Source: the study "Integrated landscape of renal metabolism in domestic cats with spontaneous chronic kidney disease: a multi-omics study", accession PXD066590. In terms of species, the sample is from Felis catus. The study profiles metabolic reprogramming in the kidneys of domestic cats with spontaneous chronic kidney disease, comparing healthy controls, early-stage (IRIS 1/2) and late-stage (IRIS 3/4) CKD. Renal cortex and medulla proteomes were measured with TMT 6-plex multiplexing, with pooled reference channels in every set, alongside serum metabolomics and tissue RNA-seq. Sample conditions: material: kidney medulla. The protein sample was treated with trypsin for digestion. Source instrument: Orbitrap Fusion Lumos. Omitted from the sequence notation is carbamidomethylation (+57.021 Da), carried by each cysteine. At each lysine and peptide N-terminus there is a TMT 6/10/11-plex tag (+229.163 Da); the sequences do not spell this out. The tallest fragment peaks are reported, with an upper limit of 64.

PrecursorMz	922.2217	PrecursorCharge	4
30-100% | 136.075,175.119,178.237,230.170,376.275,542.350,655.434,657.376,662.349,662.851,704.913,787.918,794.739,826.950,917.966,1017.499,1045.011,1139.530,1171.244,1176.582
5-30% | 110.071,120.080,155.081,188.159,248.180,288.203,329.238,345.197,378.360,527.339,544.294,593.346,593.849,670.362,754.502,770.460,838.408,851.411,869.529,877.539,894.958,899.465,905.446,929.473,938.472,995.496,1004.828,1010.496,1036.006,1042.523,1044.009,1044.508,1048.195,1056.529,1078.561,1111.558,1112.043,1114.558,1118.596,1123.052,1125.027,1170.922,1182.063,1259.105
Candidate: DAQILYNAGENRWGTDEDKFTEILCLR
Confidence in the match: confident
Monoisotopic mass: 3684.8612 Da
Precursor error: -0.9 ppm
Explained intensity: 43%
Protein: Annexin (ANXA3, A0ABI7Z9A7)
Position in protein: 324-350
Measured neutral mass: 3684.858 Da
Fragment annotation: 175.12 y1 | 288.20 y2 | 704.91 y9^2 | 826.95 y11^2 | 1056.53 y15^2 | 794.74 y17^3 | 1010.50 y23^3 | 1048.20 y24^3 | 1114.56 y26^3 | 345.20 b1 | 544.29 b3 | 657.38 b4 | 770.46 b5 | 1118.60 b8 | 787.92 b12^2 | 1017.50 b16^2 | 1139.53 b18^2 | 1004.83 b22^3 | 1042.52 b23^3 | 1171.24 b26^3 | 917.97 parent-NH3^4 | 120.08 immonium F | 136.08 immonium Y | 230.17 tag ion